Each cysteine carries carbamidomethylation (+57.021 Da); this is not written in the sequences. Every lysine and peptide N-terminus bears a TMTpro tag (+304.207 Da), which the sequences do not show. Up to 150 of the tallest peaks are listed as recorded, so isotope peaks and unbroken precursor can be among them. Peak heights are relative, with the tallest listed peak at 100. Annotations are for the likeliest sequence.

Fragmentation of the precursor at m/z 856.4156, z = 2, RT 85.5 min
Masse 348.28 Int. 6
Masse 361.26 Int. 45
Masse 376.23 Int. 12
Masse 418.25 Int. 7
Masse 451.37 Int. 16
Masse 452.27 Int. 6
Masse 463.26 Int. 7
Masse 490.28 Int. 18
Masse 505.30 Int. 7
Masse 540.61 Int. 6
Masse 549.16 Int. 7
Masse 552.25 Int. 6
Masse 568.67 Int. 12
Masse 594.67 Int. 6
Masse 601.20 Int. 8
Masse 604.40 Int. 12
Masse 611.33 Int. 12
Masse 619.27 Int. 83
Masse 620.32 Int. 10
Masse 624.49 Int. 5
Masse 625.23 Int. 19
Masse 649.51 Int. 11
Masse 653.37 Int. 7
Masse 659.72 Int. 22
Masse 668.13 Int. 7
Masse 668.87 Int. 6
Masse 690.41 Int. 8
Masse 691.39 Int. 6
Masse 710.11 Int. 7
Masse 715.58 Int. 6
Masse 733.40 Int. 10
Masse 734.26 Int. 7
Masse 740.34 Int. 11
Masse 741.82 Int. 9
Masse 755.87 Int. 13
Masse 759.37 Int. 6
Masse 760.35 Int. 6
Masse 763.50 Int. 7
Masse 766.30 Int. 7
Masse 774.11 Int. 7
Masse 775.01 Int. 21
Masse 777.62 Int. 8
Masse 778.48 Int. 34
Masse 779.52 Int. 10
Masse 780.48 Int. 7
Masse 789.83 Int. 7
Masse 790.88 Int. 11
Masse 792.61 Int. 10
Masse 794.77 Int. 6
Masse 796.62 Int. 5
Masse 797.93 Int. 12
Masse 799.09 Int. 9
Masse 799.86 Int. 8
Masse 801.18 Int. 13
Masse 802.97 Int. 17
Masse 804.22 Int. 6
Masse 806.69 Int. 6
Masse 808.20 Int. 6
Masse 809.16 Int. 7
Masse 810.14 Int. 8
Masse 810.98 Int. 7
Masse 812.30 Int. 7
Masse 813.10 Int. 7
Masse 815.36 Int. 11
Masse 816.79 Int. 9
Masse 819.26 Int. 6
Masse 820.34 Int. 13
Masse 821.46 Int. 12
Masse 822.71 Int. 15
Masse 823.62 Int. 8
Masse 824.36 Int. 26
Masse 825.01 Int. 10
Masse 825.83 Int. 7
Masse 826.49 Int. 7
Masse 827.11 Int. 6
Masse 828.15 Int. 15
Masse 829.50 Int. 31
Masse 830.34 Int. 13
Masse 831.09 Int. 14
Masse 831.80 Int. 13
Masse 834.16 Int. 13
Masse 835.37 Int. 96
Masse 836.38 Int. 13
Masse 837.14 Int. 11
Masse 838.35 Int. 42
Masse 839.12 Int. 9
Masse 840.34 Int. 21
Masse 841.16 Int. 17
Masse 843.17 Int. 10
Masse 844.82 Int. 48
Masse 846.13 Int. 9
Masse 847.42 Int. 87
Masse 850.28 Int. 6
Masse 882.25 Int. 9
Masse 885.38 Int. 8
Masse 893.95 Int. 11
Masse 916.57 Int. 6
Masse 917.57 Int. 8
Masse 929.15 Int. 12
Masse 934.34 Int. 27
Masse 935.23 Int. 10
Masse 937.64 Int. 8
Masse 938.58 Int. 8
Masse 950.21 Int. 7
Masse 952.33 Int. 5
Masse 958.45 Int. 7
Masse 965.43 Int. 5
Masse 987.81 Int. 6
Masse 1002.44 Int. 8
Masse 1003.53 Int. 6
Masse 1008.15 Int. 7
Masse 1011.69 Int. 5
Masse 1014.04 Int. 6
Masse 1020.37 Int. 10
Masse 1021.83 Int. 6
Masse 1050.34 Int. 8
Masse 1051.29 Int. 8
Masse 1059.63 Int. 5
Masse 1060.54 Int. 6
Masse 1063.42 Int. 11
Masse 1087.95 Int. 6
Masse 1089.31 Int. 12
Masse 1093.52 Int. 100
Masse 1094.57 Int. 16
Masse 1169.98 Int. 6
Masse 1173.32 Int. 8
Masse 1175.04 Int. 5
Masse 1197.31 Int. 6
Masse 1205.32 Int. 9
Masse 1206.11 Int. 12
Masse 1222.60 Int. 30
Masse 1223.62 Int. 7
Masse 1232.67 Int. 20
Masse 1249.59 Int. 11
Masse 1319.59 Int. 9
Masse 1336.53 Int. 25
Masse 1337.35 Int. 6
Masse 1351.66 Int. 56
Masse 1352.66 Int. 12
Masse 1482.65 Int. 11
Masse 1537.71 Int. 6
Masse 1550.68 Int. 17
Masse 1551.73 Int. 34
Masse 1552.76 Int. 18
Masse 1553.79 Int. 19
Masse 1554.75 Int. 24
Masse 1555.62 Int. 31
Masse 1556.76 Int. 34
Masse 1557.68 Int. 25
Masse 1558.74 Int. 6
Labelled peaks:
1093.52	b7
619.27	y4
1351.66	b9
361.26	y2
778.48	b4
1222.60	b8
934.34	y7
1336.53	y10
490.28	y3
1094.57	b7+i
376.23	b1
1352.66	b9+i
1063.42	y8
649.51	b3
1249.59	y9
935.23	y7+i
620.32	y4+i
779.52	b4+i
1319.59	y10-NH3
1223.62	b8+i
463.26	b2
348.28	a1
1537.71	b10
668.87	y10²⁺
1337.35	y10+i
Sequences that fit:
  ASWESLDEEWR (near certain)
PTMs: only the fixed ones | Elemental formula: C70[13C]7H111N17[15N]2O25 | Cleavages seen: 8 of 10 | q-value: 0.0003 | From protein: Cdc42 effector protein 1 (CDC42EP1, Q00587) | Species: Homo sapiens | Precursor neutral mass: 1710.817 Da

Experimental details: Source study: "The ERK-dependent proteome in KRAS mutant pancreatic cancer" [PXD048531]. Taxonomy: Homo sapiens. Sample details: material: cultured cells; health: pancreatic ductal adenocarcinoma (KRAS mutant); extract: total peptides (global proteome); multiplexed conditions: SCH772984 1 uM vs vehicle (DMSO), 1 h and 24 h; fraction: 8. Proteolysis: trypsin. MS2 spectra: CID, acquired on Orbitrap Fusion Lumos. Low-resolution MS/MS; allow 0.5 m/z on fragment masses.